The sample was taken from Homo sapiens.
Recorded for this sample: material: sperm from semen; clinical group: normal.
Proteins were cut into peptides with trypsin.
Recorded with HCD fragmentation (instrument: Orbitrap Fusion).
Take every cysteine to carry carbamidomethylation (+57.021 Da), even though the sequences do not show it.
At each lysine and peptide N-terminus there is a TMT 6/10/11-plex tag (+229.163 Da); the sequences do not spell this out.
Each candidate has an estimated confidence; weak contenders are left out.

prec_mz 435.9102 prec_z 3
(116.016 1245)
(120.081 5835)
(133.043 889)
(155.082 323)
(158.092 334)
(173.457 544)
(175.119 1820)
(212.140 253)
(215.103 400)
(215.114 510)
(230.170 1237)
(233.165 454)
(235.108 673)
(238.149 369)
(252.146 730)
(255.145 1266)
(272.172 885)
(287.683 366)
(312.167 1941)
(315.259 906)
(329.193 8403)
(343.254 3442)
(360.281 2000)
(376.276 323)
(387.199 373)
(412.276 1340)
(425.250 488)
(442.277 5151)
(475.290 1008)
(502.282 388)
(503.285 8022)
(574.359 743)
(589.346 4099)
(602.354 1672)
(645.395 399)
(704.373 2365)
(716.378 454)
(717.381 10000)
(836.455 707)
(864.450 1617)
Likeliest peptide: ICVDFLGPR (confidence 99%)
Chemical formula: C56[13C]4H97N14[15N]O15S
Calculated mass: 1304.7114 Da
Protein's organism: Homo sapiens
Neutral mass: 1304.709 Da
Identified fragments:
(116.016 1245) [unassigned]
(120.081 5835) [imm(F)]
(133.043 889) [imm(C(cam))]
(155.082 323) [GP internal]
(158.092 334) [y1-NH3]
(173.457 544) [unassigned]
(175.119 1820) [y1]
(212.140 253) [unassigned]
(215.103 400) [VD internal]
(215.114 510) [unassigned]
(230.170 1237) [cleaved tag]
(233.165 454) [unassigned]
(235.108 673) [unassigned]
(238.149 369) [unassigned]
(252.146 730) [unassigned]
(255.145 1266) [y2-NH3]
(272.172 885) [y2]
(287.683 366) [unassigned]
(312.167 1941) [y3-NH3]
(315.259 906) [a1]
(329.193 8403) [y3]
(343.254 3442) [b1]
(360.281 2000) [unassigned]
(376.276 323) [unassigned]
(387.199 373) [unassigned]
(412.276 1340) [unassigned]
(425.250 488) [y4-NH3]
(442.277 5151) [y4]
(475.290 1008) [a2]
(502.282 388) [unassigned]
(503.285 8022) [b2]
(574.359 743) [a3]
(589.346 4099) [y5]
(602.354 1672) [b3]
(645.395 399) [unassigned]
(704.373 2365) [y6]
(716.378 454) [unassigned]
(717.381 10000) [b4]
(836.455 707) [a5]
(864.450 1617) [b5]